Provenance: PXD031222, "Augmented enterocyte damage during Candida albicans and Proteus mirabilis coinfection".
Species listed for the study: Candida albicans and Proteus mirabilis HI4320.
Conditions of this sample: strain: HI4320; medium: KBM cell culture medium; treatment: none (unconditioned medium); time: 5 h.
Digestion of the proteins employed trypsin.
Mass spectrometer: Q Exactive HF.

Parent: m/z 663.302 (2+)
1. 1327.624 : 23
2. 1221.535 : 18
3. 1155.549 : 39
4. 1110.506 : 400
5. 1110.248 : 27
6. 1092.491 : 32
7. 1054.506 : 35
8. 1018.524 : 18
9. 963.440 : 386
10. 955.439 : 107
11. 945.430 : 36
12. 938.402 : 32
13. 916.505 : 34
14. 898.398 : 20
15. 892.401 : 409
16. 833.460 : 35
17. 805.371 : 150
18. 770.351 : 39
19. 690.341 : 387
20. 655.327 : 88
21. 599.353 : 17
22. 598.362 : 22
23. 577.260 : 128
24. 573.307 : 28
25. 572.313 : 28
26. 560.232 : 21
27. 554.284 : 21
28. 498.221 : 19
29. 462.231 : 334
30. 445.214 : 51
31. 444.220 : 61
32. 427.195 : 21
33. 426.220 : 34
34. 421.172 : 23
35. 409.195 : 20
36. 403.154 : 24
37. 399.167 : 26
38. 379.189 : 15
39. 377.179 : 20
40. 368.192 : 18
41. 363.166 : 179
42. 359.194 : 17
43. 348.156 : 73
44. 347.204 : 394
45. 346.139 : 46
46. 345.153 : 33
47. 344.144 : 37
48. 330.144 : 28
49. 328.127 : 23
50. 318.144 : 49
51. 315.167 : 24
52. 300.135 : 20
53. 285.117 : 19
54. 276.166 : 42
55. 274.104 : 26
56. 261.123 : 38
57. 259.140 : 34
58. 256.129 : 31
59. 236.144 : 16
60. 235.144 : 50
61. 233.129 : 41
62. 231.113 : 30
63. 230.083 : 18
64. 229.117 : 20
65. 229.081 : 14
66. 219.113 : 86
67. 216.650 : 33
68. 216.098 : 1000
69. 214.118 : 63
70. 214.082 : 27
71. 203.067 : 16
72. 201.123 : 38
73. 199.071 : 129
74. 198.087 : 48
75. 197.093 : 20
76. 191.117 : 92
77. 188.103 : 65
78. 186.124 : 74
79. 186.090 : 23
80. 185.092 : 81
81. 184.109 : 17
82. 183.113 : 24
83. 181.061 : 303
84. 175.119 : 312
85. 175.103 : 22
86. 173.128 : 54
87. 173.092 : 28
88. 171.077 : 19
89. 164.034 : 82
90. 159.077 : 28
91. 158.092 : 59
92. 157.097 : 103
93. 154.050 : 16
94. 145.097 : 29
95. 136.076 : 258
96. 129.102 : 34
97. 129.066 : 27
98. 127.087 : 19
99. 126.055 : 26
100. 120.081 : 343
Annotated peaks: 175.119 (y1 +R), 276.166 (y2 +T), 347.204 (y3 +A), 462.231 (y4 +D), 577.260 (y5 +D), 690.341 (y6 +L), 805.371 (y7 +D), 892.401 (y8 +S), 963.440 (y9 +A), 1110.506 (y10 +F), 216.098 (b2 +SQ), 363.166 (b3 +F), 158.092 (y1-NH3), 259.140 (y2-NH3), 444.220 (y4-H2O), 560.232 (y5-NH3), 945.430 (y9-H2O), 1092.491 (y10-H2O), 1221.535 (y11-NH3), 198.087 (b2-H2O), 199.071 (b2-NH3), 345.153 (b3-H2O), 346.139 (b3-NH3), 188.103 (a2), 145.097 (AT-CO internal), 159.077 (AS internal), 173.092 (AT internal), 191.117 (FA-CO internal), 201.123 (DL-CO internal), 203.067 (SD internal), 219.113 (FA internal), 229.117 (DL internal), 274.104 (ASD internal), 344.144 (DLD internal), 421.172 (FASD internal), 120.081 (Imm-F)
Best match: SQFASDLDDATR
Conf.: 99%
Chemical formula: C54H84N16O23
Theoretical neutral mass: 1324.5895 Da
Share of listed intensity explained: 67%
Bond coverage: 10 of 11
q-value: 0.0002
Protein match: ATP synthase subunit alpha (atpA, B4F0E5)
Protein's organism: Proteus mirabilis
Measured neutral mass: 1324.589 Da
Cleavage: one end was not made by the enzyme